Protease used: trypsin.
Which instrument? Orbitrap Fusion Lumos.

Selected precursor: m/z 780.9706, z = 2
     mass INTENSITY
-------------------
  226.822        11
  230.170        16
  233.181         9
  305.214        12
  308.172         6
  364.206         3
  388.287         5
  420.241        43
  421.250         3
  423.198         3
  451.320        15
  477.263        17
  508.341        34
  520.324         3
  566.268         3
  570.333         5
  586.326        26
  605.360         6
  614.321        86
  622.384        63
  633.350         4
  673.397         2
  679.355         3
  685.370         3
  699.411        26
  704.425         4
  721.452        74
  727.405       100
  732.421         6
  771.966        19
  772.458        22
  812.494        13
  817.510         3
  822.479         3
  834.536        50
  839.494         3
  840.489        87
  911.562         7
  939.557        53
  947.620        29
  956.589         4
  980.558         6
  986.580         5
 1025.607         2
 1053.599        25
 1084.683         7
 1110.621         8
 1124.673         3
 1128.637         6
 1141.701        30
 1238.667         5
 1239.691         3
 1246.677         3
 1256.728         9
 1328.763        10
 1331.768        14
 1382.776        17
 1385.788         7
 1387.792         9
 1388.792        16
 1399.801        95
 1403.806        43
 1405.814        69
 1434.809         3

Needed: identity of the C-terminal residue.
It is lysine (K).

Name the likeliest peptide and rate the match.
(+304.21)-DGHLIVNGK(+304.21) (confident, 99%)

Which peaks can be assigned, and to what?
451.320 y_1
508.341 y_2
622.384 y_3
721.452 y_4
834.536 y_5
947.620 y_6
1084.683 y_7
1141.701 y_8
420.241 b_1
477.263 b_2
614.321 b_3
727.405 b_4
364.206 b_4²⁺
840.489 b_5
939.557 b_6
1053.599 b_7
1110.621 b_8
605.360 y_3-NH3
704.425 y_4-NH3
817.510 y_5-NH3
1124.673 y_8-NH3
822.479 b_5-H2O
586.326 a_3
699.411 a_4
812.494 a_5
911.562 a_6
1025.607 a_7
771.966 p-H2O²⁺
772.458 p-NH3²⁺
308.172 int(GHL)
305.214 tag ion

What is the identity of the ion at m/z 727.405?
The m/z 727.405 peak is b_4, meaning the first 4 residues (DGHL), charge 1+.

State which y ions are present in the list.
y1, y2, y3, y4, y5, y6, y7 and y8.